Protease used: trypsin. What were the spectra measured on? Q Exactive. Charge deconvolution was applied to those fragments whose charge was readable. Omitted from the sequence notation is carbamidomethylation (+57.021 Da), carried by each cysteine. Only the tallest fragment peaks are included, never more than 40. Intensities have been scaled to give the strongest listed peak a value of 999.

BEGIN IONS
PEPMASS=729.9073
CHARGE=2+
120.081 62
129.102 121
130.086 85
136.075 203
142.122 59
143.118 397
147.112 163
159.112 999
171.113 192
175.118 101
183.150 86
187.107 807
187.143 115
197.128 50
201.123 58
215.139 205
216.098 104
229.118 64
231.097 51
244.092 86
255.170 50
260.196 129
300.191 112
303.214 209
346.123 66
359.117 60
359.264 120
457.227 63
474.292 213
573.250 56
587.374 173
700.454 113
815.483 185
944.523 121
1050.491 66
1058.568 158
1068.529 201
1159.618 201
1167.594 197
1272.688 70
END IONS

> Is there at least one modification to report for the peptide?
No.

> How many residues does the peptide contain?
Number of residues: 13.

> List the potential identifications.
SVLTNEDIIDVLK
Assignment confidence: 99%

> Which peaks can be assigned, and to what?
[(147.11, "y1"), (260.20, "y2"), (359.26, "y3"), (474.29, "y4"), (587.37, "y5"), (700.45, "y6"), (815.48, "y7"), (944.52, "y8"), (1058.57, "y9"), (1159.62, "y10"), (187.11, "b2"), (300.19, "b3"), (129.10, "y1-H2O"), (130.09, "y1-NH3"), (159.11, "a2"), (187.14, "internal-LT-CO"), (197.13, "internal-LT-H2O"), (201.12, "internal-DI-CO"), (215.14, "internal-LT"), (216.10, "internal-TN"), (229.12, "internal-DI"), (244.09, "internal-NE"), (359.12, "internal-NED"), (457.23, "internal-DIID")]

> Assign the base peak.
m/z 159.112 is assigned as a2, that is, the first 2 residues (SV), charge 1+, minus CO.

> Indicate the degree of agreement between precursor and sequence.
Calculated m/z: 729.9061; error: +1.6 ppm.